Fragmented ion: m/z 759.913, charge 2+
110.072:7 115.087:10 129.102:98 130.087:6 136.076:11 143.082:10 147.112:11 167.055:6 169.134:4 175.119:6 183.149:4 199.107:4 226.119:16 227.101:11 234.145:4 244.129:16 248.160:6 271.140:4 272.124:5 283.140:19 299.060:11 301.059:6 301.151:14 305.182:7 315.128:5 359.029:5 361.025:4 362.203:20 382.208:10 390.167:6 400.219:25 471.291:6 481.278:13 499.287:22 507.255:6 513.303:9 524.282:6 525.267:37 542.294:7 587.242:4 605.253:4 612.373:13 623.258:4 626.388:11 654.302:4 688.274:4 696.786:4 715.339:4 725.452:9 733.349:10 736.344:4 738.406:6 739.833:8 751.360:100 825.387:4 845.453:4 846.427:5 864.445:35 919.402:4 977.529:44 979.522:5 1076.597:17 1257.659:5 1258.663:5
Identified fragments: y7 = 751.360 | y1-H2O = 129.102 | y9 = 977.529 | y5 = 525.267 | y8 = 864.445 | internal-GDKV = 400.219 | y4 = 362.203 | y10 = 1076.597 | internal-DK = 244.129 | internal-GDK = 301.151 | y1 = 147.112 | immonium Y = 136.076 | internal-PE = 227.101 | b1 = 143.082 | a1 = 115.087 | y7-H2O = 733.349 | y3 = 305.182 | b5 = 542.294 | y2 = 248.160 | y5-H2O = 507.255 | y1-NH3 = 130.087 | internal-PEY = 390.167 | b5-H2O = 524.282 | y8-H2O = 846.427 | b3 = 315.128 | y6 = 654.302 | internal-PE-CO = 199.107 | internal-PEYGGT = 605.253
Leading candidate: [Carbamyl]-VGDKVLLPEYGGTK
Certainty: confident
Calculated mass: 1517.8090 Da | Matched intensity: 68% | Bond coverage: 12 of 13 | Observed mass: 1517.811 Da | Stretches of unproven order: G2-D3

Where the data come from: The sample was prepared from Homo sapiens. Experimental condition: material: lung tissue; clinical group: lung squamous cell carcinoma tumor; method: label-free LC-MS/MS, Q Exactive, basic reversed-phase fractionation; fraction: bRPLC fraction 03. Digestion enzyme: trypsin. Fragmentation: HCD.